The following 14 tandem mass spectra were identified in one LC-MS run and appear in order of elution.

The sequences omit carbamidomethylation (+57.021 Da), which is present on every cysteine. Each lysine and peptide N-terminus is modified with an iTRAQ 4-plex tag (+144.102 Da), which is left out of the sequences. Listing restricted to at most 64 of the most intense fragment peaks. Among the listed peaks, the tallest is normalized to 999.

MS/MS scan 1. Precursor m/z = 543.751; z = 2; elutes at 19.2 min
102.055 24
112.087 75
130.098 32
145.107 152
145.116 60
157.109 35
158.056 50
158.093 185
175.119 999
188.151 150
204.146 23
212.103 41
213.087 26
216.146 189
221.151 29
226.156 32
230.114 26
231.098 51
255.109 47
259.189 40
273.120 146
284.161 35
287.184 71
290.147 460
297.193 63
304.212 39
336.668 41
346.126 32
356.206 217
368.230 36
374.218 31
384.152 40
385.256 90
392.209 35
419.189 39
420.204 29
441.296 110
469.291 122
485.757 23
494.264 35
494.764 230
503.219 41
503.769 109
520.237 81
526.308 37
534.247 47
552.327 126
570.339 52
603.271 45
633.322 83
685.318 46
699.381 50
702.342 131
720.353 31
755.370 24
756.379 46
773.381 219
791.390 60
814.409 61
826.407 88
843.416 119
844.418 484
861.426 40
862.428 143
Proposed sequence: AAS(+79.97)LTEDR (0.99)
Modified residues: phosphorylation on S3 | Chemical formula: C38[13C]3H72N12[15N]O19P | Calculated monoisotopic mass: 1085.4876 Da | Backbone bonds with an ion: 7 of 7 | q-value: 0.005 | Protein: Eukaryotic translation initiation factor 4 gamma 1 (EIF4G1, Q04637) | Observed mass: 1085.487 Da
Ions assigned:
102.055,Imm-E
112.087,Imm-R-NH3
145.107,intact tag
157.109,y1-H2O+
158.093,y1-NH3+
175.119,y1+
188.151,a1+
213.087,internal-TE-H2O
216.146,b1+
231.098,internal-TE
259.189,a2+
273.120,y2-NH3+
287.184,b2+
290.147,y2+
346.126,internal-TED
356.206,b3-H3PO4+
419.189,y3+
469.291,b4-H3PO4+
494.764,parent-H3PO4++
520.237,y4+
570.339,b5-H3PO4+
633.322,y5+
699.381,b6-H3PO4+
702.342,y6-H3PO4+
773.381,y7-H3PO4+
814.409,b7-H3PO4+

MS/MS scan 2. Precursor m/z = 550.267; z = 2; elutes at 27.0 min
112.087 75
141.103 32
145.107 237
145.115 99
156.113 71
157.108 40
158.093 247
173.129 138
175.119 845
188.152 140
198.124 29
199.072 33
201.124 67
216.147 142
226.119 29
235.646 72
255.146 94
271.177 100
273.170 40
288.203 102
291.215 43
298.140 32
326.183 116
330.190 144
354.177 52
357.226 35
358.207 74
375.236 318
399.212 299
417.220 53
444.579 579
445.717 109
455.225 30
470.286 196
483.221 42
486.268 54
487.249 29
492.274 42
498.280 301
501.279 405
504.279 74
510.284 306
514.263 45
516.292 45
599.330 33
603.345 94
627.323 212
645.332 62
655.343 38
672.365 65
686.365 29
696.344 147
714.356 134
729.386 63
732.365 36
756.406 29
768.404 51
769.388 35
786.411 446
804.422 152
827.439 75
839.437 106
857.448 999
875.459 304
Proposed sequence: AGGS(+79.97)VESLR (0.99)
Modified residues: phosphorylation on S4 | Chemical formula: C39[13C]3H75N13[15N]O18P | Calculated monoisotopic mass: 1098.5192 Da | Backbone bonds with an ion: 8 of 8 | Protein: SAM and SH3 domain-containing protein 1 (SASH1, O94885) | Observed mass: 1098.519 Da
Ions assigned:
112.087,Imm-R-NH3
145.107,intact tag
157.108,y1-H2O+
158.093,y1-NH3+
173.129,internal-SL-CO
175.119,y1+
188.152,a1+
201.124,internal-SL
216.147,b1+
271.177,y2-NH3+
273.170,b2+
288.203,y2+
330.190,b3+
357.226,y3-H2O+
358.207,y3-NH3+
375.236,y3+
399.212,b4-H3PO4+
486.268,y4-H2O+
487.249,y4-NH3+
498.280,b5-H3PO4+
501.279,parent-H3PO4++
504.279,y4+
603.345,y5+
627.323,b6-H3PO4+
672.365,y6-H3PO4+
714.356,b7-H3PO4+
729.386,y7-H3PO4+
786.411,y8-H3PO4+
827.439,b8-H3PO4+

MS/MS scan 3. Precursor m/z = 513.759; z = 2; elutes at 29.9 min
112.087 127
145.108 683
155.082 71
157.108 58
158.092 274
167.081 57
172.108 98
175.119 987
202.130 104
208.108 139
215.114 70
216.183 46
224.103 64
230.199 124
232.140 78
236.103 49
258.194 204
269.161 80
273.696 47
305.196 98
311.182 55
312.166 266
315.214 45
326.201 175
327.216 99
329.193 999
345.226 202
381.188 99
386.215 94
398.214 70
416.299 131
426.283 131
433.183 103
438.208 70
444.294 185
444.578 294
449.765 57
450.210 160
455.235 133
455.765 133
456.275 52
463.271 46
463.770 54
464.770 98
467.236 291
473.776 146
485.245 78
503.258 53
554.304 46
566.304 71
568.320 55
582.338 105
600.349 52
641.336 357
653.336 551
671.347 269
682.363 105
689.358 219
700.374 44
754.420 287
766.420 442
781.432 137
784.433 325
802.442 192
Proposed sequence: ISVSS(+79.97)PGR (0.95)
Modified residues: phosphorylation on S5 | Chemical formula: C37[13C]3H72N12[15N]O16P | Calculated monoisotopic mass: 1025.5029 Da | Backbone bonds with an ion: 6 of 7 | Protein: Protein phosphatase 1 regulatory subunit 37 (PPP1R37, O75864) | Observed mass: 1025.503 Da
Ions assigned:
112.087,Imm-R-NH3
145.108,intact tag
155.082,internal-PG
157.108,y1-H2O+
158.092,y1-NH3+
175.119,y1+
215.114,y2-NH3+
230.199,a1+
232.140,y2+
258.194,b1+
311.182,y3-H2O+
312.166,y3-NH3+
327.216,b2-H2O+
329.193,y3+
345.226,b2+
398.214,y4-H3PO4+
416.299,a3+
426.283,b3-H2O+
444.294,b3+
464.770,parent-H3PO4++
485.245,y5-H3PO4+
600.349,b5-H3PO4+
671.347,y7-H3PO4+
754.420,b7-H3PO4+

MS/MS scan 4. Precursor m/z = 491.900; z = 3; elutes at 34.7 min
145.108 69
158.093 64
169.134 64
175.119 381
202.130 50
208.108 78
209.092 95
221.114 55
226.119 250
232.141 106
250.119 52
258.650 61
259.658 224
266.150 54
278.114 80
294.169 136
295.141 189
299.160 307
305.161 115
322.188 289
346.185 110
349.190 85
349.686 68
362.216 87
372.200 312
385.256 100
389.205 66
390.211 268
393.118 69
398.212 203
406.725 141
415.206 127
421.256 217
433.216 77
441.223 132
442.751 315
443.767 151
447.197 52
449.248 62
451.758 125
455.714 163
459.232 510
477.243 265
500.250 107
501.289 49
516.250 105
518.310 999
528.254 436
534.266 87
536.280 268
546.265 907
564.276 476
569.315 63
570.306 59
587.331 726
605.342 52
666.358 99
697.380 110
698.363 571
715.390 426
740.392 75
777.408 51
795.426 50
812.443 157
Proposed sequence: SGTSSPQS(+79.97)PVFR (0.99)
Modified residues: phosphorylation on S8 | Chemical formula: C57[13C]3H97N17[15N]O23P | Calculated monoisotopic mass: 1472.6783 Da | Backbone bonds with an ion: 8 of 11 | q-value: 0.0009 | Protein: Actin filament-associated protein 1 (AFAP1, Q8N556) | Observed mass: 1472.678 Da
Ions assigned:
145.108,intact tag
158.093,y1-NH3+
175.119,y1+
226.119,internal-PQ
232.141,b1+
259.658,y4++
294.169,y5-H3PO4++
305.161,y2-NH3+
322.188,y2+
362.216,a3+
372.200,b3-H2O+
390.211,b3+
393.118,internal-PQS(+79.97)
406.725,y7-H3PO4++
421.256,y3+
447.197,y7-NH3++
449.248,a4+
455.714,y7++
477.243,b4+
518.310,y4+
536.280,a5+
546.265,b5-H2O+
564.276,b5+
587.331,y5-H3PO4+
715.390,y6-H3PO4+
812.443,y7-H3PO4+

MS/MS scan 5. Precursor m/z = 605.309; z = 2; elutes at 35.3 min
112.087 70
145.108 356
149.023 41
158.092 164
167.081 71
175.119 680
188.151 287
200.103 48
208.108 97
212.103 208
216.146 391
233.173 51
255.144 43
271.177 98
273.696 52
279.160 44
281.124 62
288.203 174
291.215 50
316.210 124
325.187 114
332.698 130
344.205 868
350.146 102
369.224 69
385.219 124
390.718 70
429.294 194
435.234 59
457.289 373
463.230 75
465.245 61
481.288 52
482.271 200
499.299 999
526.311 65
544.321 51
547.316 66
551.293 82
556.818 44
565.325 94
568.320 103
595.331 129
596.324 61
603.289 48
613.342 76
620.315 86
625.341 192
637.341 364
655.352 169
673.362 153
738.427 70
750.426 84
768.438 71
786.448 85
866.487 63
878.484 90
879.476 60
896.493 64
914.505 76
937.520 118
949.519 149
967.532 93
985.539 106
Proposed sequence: AQISS(+79.97)PNLR (0.98)
Modified residues: phosphorylation on S5 | Chemical formula: C45[13C]3H85N15[15N]O18P | Calculated monoisotopic mass: 1208.6036 Da | Backbone bonds with an ion: 7 of 8 | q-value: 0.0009 | Protein: SH3 and PX domain-containing protein 2A (SH3PXD2A, Q5TCZ1) | Observed mass: 1208.603 Da
Ions assigned:
112.087,Imm-R-NH3
145.108,intact tag
158.092,y1-NH3+
175.119,y1+
188.151,a1+
212.103,internal-PN
216.146,b1+
271.177,y2-NH3+
288.203,y2+
316.210,a2+
325.187,internal-PNL
344.205,b2+
385.219,y3-NH3+
429.294,a3+
457.289,b3+
481.288,y4-H2O+
482.271,y4-NH3+
499.299,y4+
526.311,b4-H2O+
544.321,b4+
568.320,y5-H3PO4+
613.342,b5-H3PO4+
655.352,y6-H3PO4+
768.438,y7-H3PO4+
896.493,y8-H3PO4+
937.520,b8-H3PO4+

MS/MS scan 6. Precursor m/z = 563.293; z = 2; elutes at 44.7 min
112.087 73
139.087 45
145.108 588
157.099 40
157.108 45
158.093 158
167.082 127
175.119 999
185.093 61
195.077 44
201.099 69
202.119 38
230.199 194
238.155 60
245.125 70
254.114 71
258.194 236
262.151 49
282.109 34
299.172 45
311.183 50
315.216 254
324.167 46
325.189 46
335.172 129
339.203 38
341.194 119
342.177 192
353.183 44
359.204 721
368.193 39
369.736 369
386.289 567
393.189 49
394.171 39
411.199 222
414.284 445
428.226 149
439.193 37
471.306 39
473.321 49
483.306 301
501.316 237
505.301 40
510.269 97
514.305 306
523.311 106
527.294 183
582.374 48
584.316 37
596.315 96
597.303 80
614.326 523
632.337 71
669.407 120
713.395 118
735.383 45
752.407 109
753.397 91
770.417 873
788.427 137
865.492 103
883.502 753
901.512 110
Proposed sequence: LGVSVS(+79.97)PSR (0.99)
Modified residues: phosphorylation on S6 | Chemical formula: C42[13C]3H81N13[15N]O17P | Calculated monoisotopic mass: 1124.5713 Da | Backbone bonds with an ion: 7 of 8 | Protein: Zinc finger CCCH domain-containing protein 18 (ZC3H18, Q86VM9) | Observed mass: 1124.571 Da
Ions assigned:
112.087,Imm-R-NH3
145.108,intact tag
157.099,internal-GV
157.108,y1-H2O+
158.093,y1-NH3+
167.082,internal-PS-H2O
175.119,y1+
185.093,internal-PS
230.199,a1+
245.125,y2-NH3+
258.194,b1+
262.151,y2+
315.216,b2+
341.194,y3-H2O+
342.177,y3-NH3+
359.204,y3+
386.289,a3+
414.284,b3+
428.226,y4-H3PO4+
473.321,a4+
483.306,b4-H2O+
501.316,b4+
514.305,parent-H3PO4++
527.294,y5-H3PO4+
582.374,b5-H2O+
614.326,y6-H3PO4+
669.407,b6-H3PO4+
713.395,y7-H3PO4+
770.417,y8-H3PO4+

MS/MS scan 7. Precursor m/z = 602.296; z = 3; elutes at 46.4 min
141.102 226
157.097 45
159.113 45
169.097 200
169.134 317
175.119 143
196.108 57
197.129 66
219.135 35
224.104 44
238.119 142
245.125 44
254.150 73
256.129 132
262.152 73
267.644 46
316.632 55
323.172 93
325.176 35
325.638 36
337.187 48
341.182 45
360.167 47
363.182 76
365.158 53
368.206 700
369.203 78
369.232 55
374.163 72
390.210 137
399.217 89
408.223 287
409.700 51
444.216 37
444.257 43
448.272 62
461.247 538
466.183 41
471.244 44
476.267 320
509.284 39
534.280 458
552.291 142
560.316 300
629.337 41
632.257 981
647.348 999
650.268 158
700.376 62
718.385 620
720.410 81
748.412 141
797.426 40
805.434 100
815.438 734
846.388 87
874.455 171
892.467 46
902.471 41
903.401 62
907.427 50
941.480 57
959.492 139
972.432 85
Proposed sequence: GPS(+79.97)PSPVGSPASVAQSR (0.99)
Modified residues: phosphorylation on S3 | Chemical formula: C70[13C]3H122N22[15N]O28P | Calculated monoisotopic mass: 1803.8638 Da | Backbone bonds with an ion: 12 of 16 | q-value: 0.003 | Protein: AT-rich interactive domain-containing protein 1A (ARID1A, O14497) | Observed mass: 1803.866 Da
Ions assigned:
141.102,internal-PA-CO
157.097,internal-VG
169.097,internal-PA
169.134,internal-PV-CO
175.119,y1+
197.129,internal-PV
238.119,internal-SPA-H2O
245.125,y2-NH3+
254.150,internal-PVG
256.129,internal-SPA
262.152,y2+
341.182,internal-SPVG
368.206,b3-H3PO4+
369.203,b3-H3PO4+ isotope
390.210,y3+
399.217,y8-H2O++
408.223,y8++
444.216,y4-NH3+
461.247,y4+
466.183,b3+
471.244,y10-H2O++
552.291,b5-H3PO4+
560.316,y5+
629.337,y6-H2O+
632.257,b5-H2O+
647.348,y6+
650.268,b5+
700.376,y7-H2O+
718.385,y7+
748.412,b7-H3PO4+
797.426,y8-H2O+
805.434,b8-H3PO4+
815.438,y8+
846.388,b7+
892.467,b9-H3PO4+
902.471,y9+
941.480,y10-H2O+
959.492,y10+
972.432,b9-H2O+

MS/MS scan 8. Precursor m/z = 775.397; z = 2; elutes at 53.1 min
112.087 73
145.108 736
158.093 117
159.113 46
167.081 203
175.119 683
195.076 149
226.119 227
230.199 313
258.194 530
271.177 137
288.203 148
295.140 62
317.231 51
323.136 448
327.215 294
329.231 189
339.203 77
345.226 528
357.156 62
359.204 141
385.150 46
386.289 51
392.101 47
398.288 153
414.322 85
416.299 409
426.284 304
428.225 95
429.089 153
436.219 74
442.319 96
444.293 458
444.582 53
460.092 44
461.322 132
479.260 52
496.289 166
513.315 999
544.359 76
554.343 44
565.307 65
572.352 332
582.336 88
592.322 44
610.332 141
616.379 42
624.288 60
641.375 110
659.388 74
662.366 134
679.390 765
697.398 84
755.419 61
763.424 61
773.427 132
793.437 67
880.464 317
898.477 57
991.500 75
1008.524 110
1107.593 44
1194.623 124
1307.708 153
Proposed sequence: LSVQSNPS(+79.97)PQLR (0.99)
Modified residues: phosphorylation on S8 | Chemical formula: C60[13C]3H109N19[15N]O23P | Calculated monoisotopic mass: 1548.7783 Da | Backbone bonds with an ion: 9 of 11 | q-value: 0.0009 | Observed mass: 1548.779 Da
Ions assigned:
112.087,Imm-R-NH3
145.108,intact tag
158.093,y1-NH3+
175.119,y1+
226.119,internal-PQ
230.199,a1+
258.194,b1+
271.177,y2-NH3+
288.203,y2+
317.231,a2+
327.215,b2-H2O+
339.203,internal-PQL
345.226,b2+
416.299,a3+
426.284,b3-H2O+
444.293,b3+
496.289,y4-NH3+
513.315,y4+
544.359,a4+
554.343,b4-H2O+
572.352,b4+
582.336,y5-H3PO4+
641.375,b5-H2O+
659.388,b5+
679.390,y6-H3PO4+
755.419,b6-H2O+
773.427,b6+
793.437,y7-H3PO4+
880.464,y8-H3PO4+
1008.524,y9-H3PO4+
1107.593,y10-H3PO4+
1194.623,y11-H3PO4+

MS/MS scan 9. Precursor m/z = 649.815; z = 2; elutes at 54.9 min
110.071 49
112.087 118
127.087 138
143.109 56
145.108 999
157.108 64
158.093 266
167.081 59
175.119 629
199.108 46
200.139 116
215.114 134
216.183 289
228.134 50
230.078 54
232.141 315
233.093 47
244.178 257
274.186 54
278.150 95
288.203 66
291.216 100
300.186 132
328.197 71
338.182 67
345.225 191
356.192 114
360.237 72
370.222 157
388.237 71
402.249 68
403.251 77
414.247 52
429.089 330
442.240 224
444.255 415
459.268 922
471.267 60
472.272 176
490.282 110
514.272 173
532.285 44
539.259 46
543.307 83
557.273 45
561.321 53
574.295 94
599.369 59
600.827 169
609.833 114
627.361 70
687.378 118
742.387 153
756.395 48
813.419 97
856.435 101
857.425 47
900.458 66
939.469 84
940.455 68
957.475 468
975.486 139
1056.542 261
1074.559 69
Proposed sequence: VGSGS(+79.97)LDNLGR (0.95)
Modified residues: phosphorylation on S5 | Chemical formula: C47[13C]3H88N16[15N]O21P | Calculated monoisotopic mass: 1297.6149 Da | Backbone bonds with an ion: 7 of 10 | Protein: Liprin-alpha-1 (PPFIA1, Q13136) | Observed mass: 1297.615 Da
Ions assigned:
112.087,Imm-R-NH3
145.108,intact tag
157.108,y1-H2O+
158.093,y1-NH3+
175.119,y1+
200.139,internal-NL-CO
215.114,y2-NH3+
216.183,a1+
228.134,internal-NL
230.078,internal-DN
232.141,y2+
244.178,b1+
328.197,y3-NH3+
345.225,y3+
360.237,a3+
370.222,b3-H2O+
442.240,y4-NH3+
459.268,y4+
514.272,b5-H3PO4+
557.273,y5-NH3+
574.295,y5+
600.827,parent-H3PO4++
627.361,b6-H3PO4+
687.378,y6+
742.387,b7-H3PO4+
756.395,y7-H3PO4+
813.419,y8-H3PO4+
856.435,b8-H3PO4+
857.425,b8-H3PO4+ isotope
900.458,y9-H3PO4+
957.475,y10-H3PO4+

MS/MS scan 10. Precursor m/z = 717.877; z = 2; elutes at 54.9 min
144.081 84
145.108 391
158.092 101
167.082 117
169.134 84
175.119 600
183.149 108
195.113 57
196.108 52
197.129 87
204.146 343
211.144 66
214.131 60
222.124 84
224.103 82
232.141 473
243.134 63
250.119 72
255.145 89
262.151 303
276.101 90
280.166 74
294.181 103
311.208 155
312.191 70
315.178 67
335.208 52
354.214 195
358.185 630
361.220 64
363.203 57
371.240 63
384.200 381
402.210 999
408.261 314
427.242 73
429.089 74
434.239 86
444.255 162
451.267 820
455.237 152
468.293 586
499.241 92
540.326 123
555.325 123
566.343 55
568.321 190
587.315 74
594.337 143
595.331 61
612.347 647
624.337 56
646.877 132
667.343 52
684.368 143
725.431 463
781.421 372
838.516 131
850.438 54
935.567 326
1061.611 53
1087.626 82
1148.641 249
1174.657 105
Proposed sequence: STS(+79.97)PIIGSPPVR (0.95)
Modified residues: phosphorylation on S3 | Chemical formula: C57[13C]3H104N16[15N]O21P | Calculated monoisotopic mass: 1433.7401 Da | Backbone bonds with an ion: 9 of 11 | Protein: Protein PAT1 homolog 1 (PATL1, Q86TB9) | Observed mass: 1433.739 Da
Ions assigned:
145.108,intact tag
158.092,y1-NH3+
169.134,internal-PV-CO
175.119,y1+
183.149,internal-PI-CO
195.113,internal-PP
197.129,internal-PV
204.146,a1+
211.144,internal-PI
232.141,b1+
294.181,internal-PPV
315.178,b2-H2O+
354.214,y3-NH3+
371.240,y3+
402.210,b3-H3PO4+
451.267,y4-NH3+
468.293,y4+
555.325,y5+
594.337,y6-H2O+
595.331,y6-H2O+ isotope
612.347,y6+
725.431,y7+
838.516,y8+
935.567,y9+

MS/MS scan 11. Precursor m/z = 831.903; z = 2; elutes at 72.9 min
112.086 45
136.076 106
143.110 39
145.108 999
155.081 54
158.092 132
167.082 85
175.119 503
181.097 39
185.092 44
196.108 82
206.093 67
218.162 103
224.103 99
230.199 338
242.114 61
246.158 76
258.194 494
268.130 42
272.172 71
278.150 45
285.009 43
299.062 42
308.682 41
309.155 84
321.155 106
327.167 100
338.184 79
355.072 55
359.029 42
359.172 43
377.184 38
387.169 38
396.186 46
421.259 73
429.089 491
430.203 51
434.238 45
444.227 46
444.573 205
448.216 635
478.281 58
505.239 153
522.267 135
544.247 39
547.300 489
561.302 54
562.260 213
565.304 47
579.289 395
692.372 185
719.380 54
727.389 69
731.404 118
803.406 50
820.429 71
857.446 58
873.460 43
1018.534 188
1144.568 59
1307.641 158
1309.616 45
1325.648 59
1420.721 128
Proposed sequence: LYGS(+79.97)PTQIGPSYR (0.98)
Modified residues: phosphorylation on S4 | Chemical formula: C69[13C]3H112N18[15N]O24P | Calculated monoisotopic mass: 1661.7936 Da | Backbone bonds with an ion: 10 of 12 | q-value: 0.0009 | Protein: Putative Polycomb group protein ASXL2 (ASXL2, Q76L83) | Observed mass: 1661.791 Da
Ions assigned:
112.086,Imm-R-NH3
136.076,Imm-Y
145.108,intact tag
155.081,internal-GP
158.092,y1-NH3+
167.082,internal-PS-H2O
175.119,y1+
185.092,internal-PS
224.103,internal-GPS-H2O
230.199,a1+
242.114,internal-GPS
258.194,b1+
309.155,internal-PTQ-H2O
321.155,y2-NH3+
327.167,internal-PTQ
338.184,y2+
421.259,b2+
478.281,b3+
505.239,y4-NH3+
522.267,y4+
547.300,b4-H3PO4+
562.260,y5-NH3+
579.289,y5+
692.372,y6+
803.406,y7-NH3+
820.429,y7+
873.460,b7-H3PO4+
1018.534,y9+
1144.568,y11-H3PO4+

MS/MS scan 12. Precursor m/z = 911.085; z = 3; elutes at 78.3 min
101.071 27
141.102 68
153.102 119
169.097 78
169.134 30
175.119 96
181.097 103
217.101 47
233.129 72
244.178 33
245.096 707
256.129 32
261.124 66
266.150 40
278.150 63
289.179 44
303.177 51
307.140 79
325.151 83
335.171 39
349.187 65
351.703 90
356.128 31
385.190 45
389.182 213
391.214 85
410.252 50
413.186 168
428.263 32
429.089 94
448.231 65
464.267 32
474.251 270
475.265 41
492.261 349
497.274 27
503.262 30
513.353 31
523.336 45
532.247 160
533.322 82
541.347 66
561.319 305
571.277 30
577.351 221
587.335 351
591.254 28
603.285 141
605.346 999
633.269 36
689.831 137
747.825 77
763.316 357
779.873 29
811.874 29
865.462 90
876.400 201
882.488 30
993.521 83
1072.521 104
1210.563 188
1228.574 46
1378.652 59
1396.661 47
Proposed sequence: VM(+15.99)TIPYQPM(+15.99)PASS(+79.97)PVICAGGQDR (0.90) or VM(+15.99)TIPYQPM(+15.99)PAS(+79.97)SPVICAGGQDR (0.05)
Modified residues: oxidation on M2, oxidation on M9 and phosphorylation on S13 | Chemical formula: C110[13C]3H184N30[15N]O39PS3 | Calculated monoisotopic mass: 2730.2338 Da | Backbone bonds with an ion: 13 of 22 | Protein: Poly(rC)-binding protein 1 (PCBP1, Q15365) | Observed mass: 2730.233 Da
Ions assigned for the leading candidate:
101.071,Imm-Q
141.102,internal-PA-CO
169.097,internal-PA
175.119,y1+
217.101,internal-PM(+15.99)-CO
233.129,internal-PY-CO
244.178,b1+
245.096,internal-PM(+15.99)
256.129,internal-PAS
261.124,internal-PY
389.182,internal-PYQ
391.214,b2+
413.186,internal-PM(+15.99)PA
428.263,b3-CH4SO+
464.267,a3+
474.251,b3-H2O+
492.261,b3+
532.247,y5+
541.347,b4-CH4SO+
571.277,y11-H3PO4++
577.351,a4+
587.335,b4-H2O+
603.285,y6+
605.346,b4+
633.269,internal-PYQPM(+15.99)
747.825,y14++
763.316,y7+
865.462,b6+
876.400,y8+
993.521,b7+
1072.521,y10+
1228.574,y12-H3PO4+
1396.661,y14-H3PO4+

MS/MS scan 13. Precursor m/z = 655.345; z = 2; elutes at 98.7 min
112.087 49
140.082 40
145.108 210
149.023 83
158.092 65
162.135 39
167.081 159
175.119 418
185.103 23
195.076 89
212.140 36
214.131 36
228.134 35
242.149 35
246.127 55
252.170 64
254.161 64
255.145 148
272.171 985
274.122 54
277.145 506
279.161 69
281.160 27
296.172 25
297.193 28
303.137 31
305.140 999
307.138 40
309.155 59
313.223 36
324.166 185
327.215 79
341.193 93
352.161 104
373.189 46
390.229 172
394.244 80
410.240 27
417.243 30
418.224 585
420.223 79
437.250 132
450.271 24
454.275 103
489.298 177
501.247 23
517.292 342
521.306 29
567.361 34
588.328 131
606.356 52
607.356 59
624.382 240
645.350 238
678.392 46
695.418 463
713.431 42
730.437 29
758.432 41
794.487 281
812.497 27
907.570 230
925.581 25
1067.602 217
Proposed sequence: CLVAGLLS(+79.97)PR (0.99)
Modified residues: phosphorylation on S8 | Chemical formula: C51[13C]3H97N15[15N]O17PS | Calculated monoisotopic mass: 1308.6747 Da | Backbone bonds with an ion: 8 of 9 | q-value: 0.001 | Protein: Protein ELYS (AHCTF1, Q8WYP5) | Observed mass: 1308.675 Da
Ions assigned:
112.087,Imm-R-NH3
145.108,intact tag
158.092,y1-NH3+
175.119,y1+
228.134,internal-VAG
242.149,internal-AGL
254.161,y2-H2O+
255.145,y2-NH3+
272.171,y2+
277.145,a1+
305.140,b1+
324.166,y5-H2O++
341.193,y3-H3PO4+
390.229,a2+
418.224,b2+
454.275,y4-H3PO4+
489.298,a3+
517.292,b3+
567.361,y5-H3PO4+
588.328,b4+
606.356,parent-H3PO4++
624.382,y6-H3PO4+
645.350,b5+
695.418,y7-H3PO4+
730.437,a6+
758.432,b6+
794.487,y8-H3PO4+
907.570,y9-H3PO4+

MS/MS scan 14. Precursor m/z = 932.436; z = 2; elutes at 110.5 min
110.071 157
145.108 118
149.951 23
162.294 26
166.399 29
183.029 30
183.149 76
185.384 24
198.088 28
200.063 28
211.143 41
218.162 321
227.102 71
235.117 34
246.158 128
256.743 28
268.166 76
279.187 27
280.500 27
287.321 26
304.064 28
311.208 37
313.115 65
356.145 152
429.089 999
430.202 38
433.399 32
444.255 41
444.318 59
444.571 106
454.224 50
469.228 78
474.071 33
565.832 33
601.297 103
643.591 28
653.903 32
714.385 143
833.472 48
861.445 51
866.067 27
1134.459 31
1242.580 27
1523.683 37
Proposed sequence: TPEELFHPLGADS(+79.97)QV (0.90)
Modified residues: phosphorylation on S13 | Chemical formula: C77[13C]3H123N19[15N]O29P | Calculated monoisotopic mass: 1862.8573 Da | Backbone bonds with an ion: 4 of 14 | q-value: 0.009 | Protein: Solute carrier family 2, facilitated glucose transporter member 1 (SLC2A1, P11166) | Observed mass: 1862.857 Da
Ions assigned:
110.071,Imm-H
145.108,intact tag
218.162,a1+
246.158,b1+
268.166,internal-PLG
356.145,internal-PEE
430.202,y4-H3PO4+
444.255,a3+
454.224,b3-H2O+
469.228,internal-PEEL
601.297,b4+
714.385,b5+
861.445,b6+

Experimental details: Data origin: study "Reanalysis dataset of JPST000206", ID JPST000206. Taxon: Homo sapiens. Experimental condition: strain: HCT116; material: cells; extract: IMAC phosphopeptide enrichment; itraq mix: metastatic clone (116, 117) and non-metastatic parent clone (114, 115). Proteolytic enzyme: trypsin. Data acquired on LTQ Orbitrap Velos.